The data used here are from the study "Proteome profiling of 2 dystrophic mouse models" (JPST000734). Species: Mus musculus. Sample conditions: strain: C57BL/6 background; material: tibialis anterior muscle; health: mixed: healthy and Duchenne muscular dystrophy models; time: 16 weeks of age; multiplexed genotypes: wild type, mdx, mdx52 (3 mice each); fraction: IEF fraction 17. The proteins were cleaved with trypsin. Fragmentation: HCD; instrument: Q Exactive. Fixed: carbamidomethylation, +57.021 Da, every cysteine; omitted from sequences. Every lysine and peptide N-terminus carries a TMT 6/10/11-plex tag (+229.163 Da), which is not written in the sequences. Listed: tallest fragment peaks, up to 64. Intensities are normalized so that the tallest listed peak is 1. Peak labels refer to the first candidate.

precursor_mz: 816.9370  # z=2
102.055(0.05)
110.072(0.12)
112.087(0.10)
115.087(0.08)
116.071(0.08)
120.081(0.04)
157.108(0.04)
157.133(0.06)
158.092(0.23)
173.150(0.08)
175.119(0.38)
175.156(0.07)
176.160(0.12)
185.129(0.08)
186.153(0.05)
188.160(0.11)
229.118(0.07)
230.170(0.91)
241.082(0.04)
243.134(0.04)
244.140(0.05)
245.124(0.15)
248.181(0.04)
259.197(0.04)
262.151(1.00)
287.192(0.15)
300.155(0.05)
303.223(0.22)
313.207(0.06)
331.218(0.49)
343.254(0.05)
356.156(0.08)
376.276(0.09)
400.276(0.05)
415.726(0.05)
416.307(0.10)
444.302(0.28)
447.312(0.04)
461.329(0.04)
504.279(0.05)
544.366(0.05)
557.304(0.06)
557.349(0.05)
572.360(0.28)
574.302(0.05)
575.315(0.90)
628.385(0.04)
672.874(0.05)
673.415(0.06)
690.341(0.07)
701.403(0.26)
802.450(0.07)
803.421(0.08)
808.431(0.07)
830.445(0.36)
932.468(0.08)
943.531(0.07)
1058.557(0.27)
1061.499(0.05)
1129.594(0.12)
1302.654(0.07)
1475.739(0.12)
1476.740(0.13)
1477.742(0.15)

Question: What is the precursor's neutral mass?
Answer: Using (m/z − 1.00728) × 2, the mass is 1631.859 Da.

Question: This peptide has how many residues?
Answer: It contains 12 residues.

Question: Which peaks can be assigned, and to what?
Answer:
* 175.119 = y1
* 262.151 = y2
* 504.279 = y4
* 575.315 = y5
* 690.341 = y6
* 803.421 = y7
* 932.468 = y8
* 1302.654 = y11
* 331.218 = b1
* 444.302 = b2
* 572.360 = b3
* 701.403 = b4
* 830.445 = b5
* 943.531 = b6
* 1058.557 = b7
* 1129.594 = b8
* 157.108 = y1-H2O
* 158.092 = y1-NH3
* 244.140 = y2-H2O
* 245.124 = y2-NH3
* 557.304 = y5-H2O
* 303.223 = a1
* 416.307 = a2
* 544.366 = a3
* 802.450 = a5
* 157.133 = internal AL-CO
* 185.129 = internal AL
* 229.118 = internal ID
* 243.134 = internal EI
* 300.155 = internal IDA
* 102.055 = immonium E
* 112.087 = immonium R-NH3
* 230.170 = tag ion

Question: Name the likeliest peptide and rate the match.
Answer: TLQEEIDALESR
Assignment confidence: very high

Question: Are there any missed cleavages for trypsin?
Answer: No missed cleavages.

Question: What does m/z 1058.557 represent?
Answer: You are looking at b7 at m/z 1058.557, which corresponds to the first 7 residues (TLQEEID), charge 1+.